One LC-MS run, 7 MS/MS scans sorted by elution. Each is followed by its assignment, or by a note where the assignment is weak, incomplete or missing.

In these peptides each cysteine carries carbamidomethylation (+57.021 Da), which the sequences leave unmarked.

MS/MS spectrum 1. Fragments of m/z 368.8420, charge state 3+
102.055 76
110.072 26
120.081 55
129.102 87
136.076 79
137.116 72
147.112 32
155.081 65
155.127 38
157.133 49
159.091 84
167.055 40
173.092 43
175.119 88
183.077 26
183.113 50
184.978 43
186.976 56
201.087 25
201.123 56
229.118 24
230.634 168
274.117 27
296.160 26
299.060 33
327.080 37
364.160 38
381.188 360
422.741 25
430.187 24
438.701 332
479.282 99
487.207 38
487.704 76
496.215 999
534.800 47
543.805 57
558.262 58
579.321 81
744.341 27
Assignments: 175.119 -> y1 +R | 230.634 -> y3 2+ +RE | 381.188 -> y5 2+ +WD | 438.701 -> y6 2+ +D | 496.215 -> y7 2+ +D | 229.118 -> b2 +LD | 558.262 -> y4-NH3 | 744.341 -> y5-NH3 | 430.187 -> y6-NH3 2+ | 487.207 -> y7-H2O 2+ | 487.704 -> y7-NH3 2+ | 201.123 -> a2 | 102.055 -> imm. E | 159.091 -> imm. W
Rank 1: LDDWDRER (99%)
Molecular formula: C46H69N15O17; Calculated monoisotopic mass: 1103.4996 Da; Precursor neutral mass: 1103.504 Da

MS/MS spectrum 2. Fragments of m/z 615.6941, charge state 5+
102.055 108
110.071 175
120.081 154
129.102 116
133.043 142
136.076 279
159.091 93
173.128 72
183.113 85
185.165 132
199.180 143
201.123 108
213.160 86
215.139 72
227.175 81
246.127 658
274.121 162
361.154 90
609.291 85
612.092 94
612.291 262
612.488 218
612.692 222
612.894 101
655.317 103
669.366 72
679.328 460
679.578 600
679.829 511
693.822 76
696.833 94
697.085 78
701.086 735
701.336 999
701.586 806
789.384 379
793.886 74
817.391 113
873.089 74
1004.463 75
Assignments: 789.384 -> y19 3+ | 873.089 -> y22 3+ +GGH | 274.121 -> b2 +CL | 361.154 -> b3 +S | 693.822 -> y11-H2O 2+ | 133.043 -> a1 | 246.127 -> a2 | 612.092 -> parent-H2O 5+ | 612.291 -> parent-NH3 5+ | 102.055 -> imm. E | 110.071 -> imm. H | 136.076 -> imm. Y | 612.488 -> parent-NH3 5+ 13C | 612.692 -> parent-NH3 5+ 13C2 | 612.894 -> parent-NH3 5+ 13C3
Rank 1: CLSPGGHPTYRPAYLLENEEEERNSR (60%)
Precursor neutral mass: 3073.434 Da

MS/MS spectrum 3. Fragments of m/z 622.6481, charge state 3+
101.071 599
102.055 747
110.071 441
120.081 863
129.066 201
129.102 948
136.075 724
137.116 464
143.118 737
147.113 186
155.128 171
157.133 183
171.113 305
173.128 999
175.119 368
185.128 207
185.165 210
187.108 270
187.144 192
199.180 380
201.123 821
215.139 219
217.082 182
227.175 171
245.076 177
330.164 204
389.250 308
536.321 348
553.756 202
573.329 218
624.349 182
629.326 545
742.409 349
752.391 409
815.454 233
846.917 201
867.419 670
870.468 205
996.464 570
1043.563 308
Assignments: 175.119 -> y1 +R | 389.250 -> y3 +TL | 536.321 -> y4 +F | 752.391 -> y6 +ES | 867.419 -> y7 +D | 996.464 -> y8 +E | 629.326 -> b7 | 742.409 -> b8 +L | 870.468 -> b9 +Q | 553.756 -> y9-H2O 2+ | 330.164 -> int. SEL | 101.071 -> imm. Q | 102.055 -> imm. E | 120.081 -> imm. F
Rank 1: VKGGASELQEDESFTLR (99%)
Molecular formula: C79H128N22O30; Calculated monoisotopic mass: 1864.9167 Da; Precursor neutral mass: 1864.922 Da

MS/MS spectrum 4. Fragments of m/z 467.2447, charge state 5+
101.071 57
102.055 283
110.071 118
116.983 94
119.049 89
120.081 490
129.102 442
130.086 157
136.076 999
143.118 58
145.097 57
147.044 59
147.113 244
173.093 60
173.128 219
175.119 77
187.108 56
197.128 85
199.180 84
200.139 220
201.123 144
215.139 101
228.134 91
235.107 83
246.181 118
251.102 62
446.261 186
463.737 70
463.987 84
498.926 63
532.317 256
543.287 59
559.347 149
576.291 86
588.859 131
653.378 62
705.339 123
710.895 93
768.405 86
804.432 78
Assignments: 147.113 -> y1 +K | 532.317 -> y9 2+ | 588.859 -> y10 2+ +L | 653.378 -> y11 2+ +E | 710.895 -> y12 2+ +D | 768.405 -> y13 2+ +D | 129.102 -> y1-H2O | 130.086 -> y1-NH3 | 251.102 -> a2 | 145.097 -> int. AT-CO | 173.093 -> int. AT | 173.128 -> int. LS-CO | 200.139 -> int. KA | 201.123 -> int. LS | 235.107 -> int. SF | 102.055 -> imm. E | 120.081 -> imm. F | 136.076 -> imm. Y
Rank 1: YDFKATADDELSFKRGDILK (90%)
Molecular formula: C105H162N26O34; Calculated monoisotopic mass: 2331.1747 Da; Precursor neutral mass: 2331.187 Da

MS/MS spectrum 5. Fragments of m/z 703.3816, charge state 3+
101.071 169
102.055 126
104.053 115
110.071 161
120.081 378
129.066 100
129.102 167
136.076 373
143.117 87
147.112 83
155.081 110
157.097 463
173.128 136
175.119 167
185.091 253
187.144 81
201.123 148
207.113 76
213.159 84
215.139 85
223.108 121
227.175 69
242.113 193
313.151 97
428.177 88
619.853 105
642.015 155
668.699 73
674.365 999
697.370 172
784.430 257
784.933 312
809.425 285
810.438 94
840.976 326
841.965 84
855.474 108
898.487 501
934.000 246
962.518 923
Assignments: 175.119 -> y1 +R | 619.853 -> y9 2+ | 784.430 -> y12 2+ +SLE | 840.976 -> y13 2+ +L | 898.487 -> y14 2+ +D | 934.000 -> y15 2+ +A | 962.518 -> y16 2+ +G | 642.015 -> y16 3+ | 674.365 -> y17 3+ +P | 185.091 -> b2 +SP | 242.113 -> b3 +G | 313.151 -> b4 +A | 428.177 -> b5 +D | 157.097 -> a2 | 697.370 -> parent-H2O 3+ | 101.071 -> int. GA-CO | 129.066 -> int. GA | 155.081 -> int. PG | 173.128 -> int. LS-CO | 201.123 -> int. LS | 102.055 -> imm. E | 120.081 -> imm. F | 136.076 -> imm. Y | 784.933 -> y12 2+ 13C
Rank 1: SPGADLSLEKYRELNFLR (90%)
Molecular formula: C94H150N26O29; Calculated monoisotopic mass: 2107.1062 Da; Precursor neutral mass: 2107.123 Da

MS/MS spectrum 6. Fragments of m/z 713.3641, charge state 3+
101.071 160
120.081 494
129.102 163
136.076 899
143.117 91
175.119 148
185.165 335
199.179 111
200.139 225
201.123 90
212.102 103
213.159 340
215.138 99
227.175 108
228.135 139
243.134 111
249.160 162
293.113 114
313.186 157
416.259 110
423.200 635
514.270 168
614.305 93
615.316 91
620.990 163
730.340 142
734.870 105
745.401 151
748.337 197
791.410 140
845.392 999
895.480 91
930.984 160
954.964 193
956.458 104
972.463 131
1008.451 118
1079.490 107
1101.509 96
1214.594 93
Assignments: 175.119 -> y1 +R | 416.259 -> y4 +AGI | 748.337 -> y7 +GCD | 845.392 -> y8 +P | 423.200 -> y8 2+ | 1008.451 -> y9 +Y | 1079.490 -> y10 +A | 228.135 -> b2 +QV | 514.270 -> y5-NH3 | 730.340 -> y7-H2O | 895.480 -> b8-NH3 | 101.071 -> a1 | 200.139 -> a2 | 120.081 -> imm. F | 136.076 -> imm. Y
Rank 1: QVSDLKQLFAYPGCDAGIR (90%)
Molecular formula: C94H148N26O29S; Calculated monoisotopic mass: 2137.0626 Da; Precursor neutral mass: 2137.070 Da

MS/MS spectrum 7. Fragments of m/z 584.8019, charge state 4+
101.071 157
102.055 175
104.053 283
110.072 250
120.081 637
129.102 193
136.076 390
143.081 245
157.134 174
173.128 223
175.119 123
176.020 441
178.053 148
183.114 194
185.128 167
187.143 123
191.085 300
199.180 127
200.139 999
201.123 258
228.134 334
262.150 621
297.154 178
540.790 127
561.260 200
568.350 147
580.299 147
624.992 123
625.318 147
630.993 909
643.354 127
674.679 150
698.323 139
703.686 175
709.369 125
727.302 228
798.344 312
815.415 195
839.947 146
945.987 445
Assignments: 175.119 -> y1 +R | 262.150 -> y2 +S | 561.260 -> y5 +SPD | 698.323 -> y6 +H | 839.947 -> y14 2+ | 945.987 -> y16 2+ +PD | 630.993 -> y16 3+ | 674.679 -> y17 3+ +M | 703.686 -> y18 3+ +S | 228.134 -> b2 +NL | 297.154 -> b3-H2O | 200.139 -> a2 | 580.299 -> parent-H2O 4+ | 173.128 -> int. LS-CO | 183.114 -> int. LS-H2O | 201.123 -> int. LS | 102.055 -> imm. E | 104.053 -> imm. M | 110.072 -> imm. H
Rank 1: NLSMPDLENRLIELHSPDSR (90%)
Molecular formula: C98H162N30O34S; Calculated monoisotopic mass: 2335.1590 Da; Precursor neutral mass: 2335.178 Da

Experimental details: Organism(s): Homo sapiens. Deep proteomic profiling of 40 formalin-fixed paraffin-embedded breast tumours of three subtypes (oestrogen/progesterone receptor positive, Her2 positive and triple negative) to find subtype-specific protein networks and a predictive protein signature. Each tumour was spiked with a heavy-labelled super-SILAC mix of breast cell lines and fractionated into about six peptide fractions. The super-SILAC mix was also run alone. The sample: material: breast tumour tissue (FFPE) spiked with super-SILAC mix. The peptides result from digestion with trypsin. The experiment used HCD for fragmentation.